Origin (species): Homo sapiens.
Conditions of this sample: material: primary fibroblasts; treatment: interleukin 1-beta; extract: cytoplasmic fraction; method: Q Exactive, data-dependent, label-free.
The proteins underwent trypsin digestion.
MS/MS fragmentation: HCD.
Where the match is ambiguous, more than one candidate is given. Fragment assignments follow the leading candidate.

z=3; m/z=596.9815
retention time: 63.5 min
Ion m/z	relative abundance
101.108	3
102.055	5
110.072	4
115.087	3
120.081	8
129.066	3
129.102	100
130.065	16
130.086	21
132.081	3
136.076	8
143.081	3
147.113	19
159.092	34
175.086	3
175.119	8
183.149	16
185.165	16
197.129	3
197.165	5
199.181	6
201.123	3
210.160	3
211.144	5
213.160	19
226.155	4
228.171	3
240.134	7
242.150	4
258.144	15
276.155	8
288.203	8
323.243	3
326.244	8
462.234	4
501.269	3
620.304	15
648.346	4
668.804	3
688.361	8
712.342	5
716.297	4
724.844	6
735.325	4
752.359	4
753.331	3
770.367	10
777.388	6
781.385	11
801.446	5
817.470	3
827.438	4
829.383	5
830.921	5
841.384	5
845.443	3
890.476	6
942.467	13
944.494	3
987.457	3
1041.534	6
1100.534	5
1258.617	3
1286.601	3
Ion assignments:
y1 +K	147.113
y2 +E	276.155
y3 +W	462.234
y5 +GT	620.304
y6 +N[Deamidated]	735.325
y11²⁺	724.844
y12²⁺ +I	781.385
y13²⁺ +V	830.921
b2 +KV	228.171
y1-H2O	129.102
y1-NH3	130.086
y2-H2O	258.144
b2-H2O	210.160
b2-NH3	211.144
b3-H2O	323.243
a1	101.108
VII internal	326.244
E immonium	102.055
W immonium	159.092
Possible identities:
1) KVIIWREEN[Deamidated]GTWEK: 0.99
Mods: deamidation on N9
Elemental formula: C82H125N21O24
Monoisotopic mass: 1787.9206 Da
Intensity explained: 50%
Residues the ladder does not order: I4-E8, G10-T11